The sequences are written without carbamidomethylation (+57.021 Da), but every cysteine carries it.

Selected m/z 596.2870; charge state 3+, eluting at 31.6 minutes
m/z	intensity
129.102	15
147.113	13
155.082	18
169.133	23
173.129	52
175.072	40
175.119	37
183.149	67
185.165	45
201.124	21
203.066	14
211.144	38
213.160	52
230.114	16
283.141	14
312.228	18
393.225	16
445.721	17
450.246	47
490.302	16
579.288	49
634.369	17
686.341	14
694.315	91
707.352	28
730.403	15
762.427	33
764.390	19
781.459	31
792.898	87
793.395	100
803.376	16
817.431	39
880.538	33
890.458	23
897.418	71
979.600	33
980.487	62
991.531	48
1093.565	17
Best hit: DSGGVRGPGGGPVDEGAFR - 99%
Calculated mass: 1785.8394 Da
Matched intensity: 44%
Bond coverage: 9 of 18
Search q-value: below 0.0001
Organism: Frankia alni
Observed mass: 1785.839 Da
Order not shown by the fragments: D1-S2, G4-V5, R6-G11, P12-V13, A17-F18
Peak assignments: 175.119 = y1 +R, 393.225 = y3 +AF, 450.246 = y4 +G, 579.288 = y5 +E, 694.315 = y6 +D, 445.721 = y8^2+ +PV, 686.341 = y14^2+, 764.390 = y16^2+ +GV, 792.898 = y17^2+ +G, 203.066 = b2 +DS, 897.418 = b11, 175.072 = a2, 155.082 = int GP, 793.395 = y17^2+ 13C

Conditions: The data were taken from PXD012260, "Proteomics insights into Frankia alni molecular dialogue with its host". The sample originates from Frankia alni ACN14a. Digest: trypsin. Note that the instrument was Q Exactive.